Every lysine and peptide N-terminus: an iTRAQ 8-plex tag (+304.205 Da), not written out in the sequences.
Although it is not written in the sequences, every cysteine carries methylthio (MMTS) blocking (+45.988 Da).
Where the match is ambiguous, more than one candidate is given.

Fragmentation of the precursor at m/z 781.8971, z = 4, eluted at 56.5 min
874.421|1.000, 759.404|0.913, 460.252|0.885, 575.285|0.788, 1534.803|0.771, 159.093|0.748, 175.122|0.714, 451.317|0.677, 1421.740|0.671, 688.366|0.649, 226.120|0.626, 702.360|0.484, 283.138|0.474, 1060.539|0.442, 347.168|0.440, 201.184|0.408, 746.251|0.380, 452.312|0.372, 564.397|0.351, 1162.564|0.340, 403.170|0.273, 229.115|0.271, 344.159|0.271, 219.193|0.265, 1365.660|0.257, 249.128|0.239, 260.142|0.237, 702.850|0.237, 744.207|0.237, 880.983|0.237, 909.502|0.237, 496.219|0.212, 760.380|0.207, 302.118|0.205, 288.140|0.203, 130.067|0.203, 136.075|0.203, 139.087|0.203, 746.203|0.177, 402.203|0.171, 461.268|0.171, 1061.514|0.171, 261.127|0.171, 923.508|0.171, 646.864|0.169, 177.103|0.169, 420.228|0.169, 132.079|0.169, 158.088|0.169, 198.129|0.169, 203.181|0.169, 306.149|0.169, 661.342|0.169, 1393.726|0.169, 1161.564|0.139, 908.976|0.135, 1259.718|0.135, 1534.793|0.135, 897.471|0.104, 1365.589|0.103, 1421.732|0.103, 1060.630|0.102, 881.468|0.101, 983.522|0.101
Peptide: DNIRQEPYTLPQGFTWDALDLGDR
Assignment confidence: 0.99
PTMs: only the fixed ones; Elemental formula: C132[13C]7H210N37[15N]O44; Theoretical neutral mass: 3123.5568 Da; Explained intensity: 48%; Bonds covered: 12 of 23; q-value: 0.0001
Ions assigned: {"874.421": "y8", "759.404": "y7", "460.252": "y4", "575.285": "y5", "1534.803": "b10", "159.093": "imm W", "175.122": "y1", "688.366": "y6", "226.120": "PQ internal", "702.360": "b9-H2O^2", "283.138": "PQG internal", "347.168": "y3", "1365.660": "y12", "702.850": "b9-NH3^2", "288.140": "y5^2", "136.075": "imm Y", "1161.564": "y10", "908.976": "b13^2", "1421.732": "b9"}

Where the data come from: The origin of the sample is Homo sapiens. Sample details: strain: Calu-3; material: cells. The enzyme used for digestion was trypsin. Instrument for these spectra: TripleTOF 5600.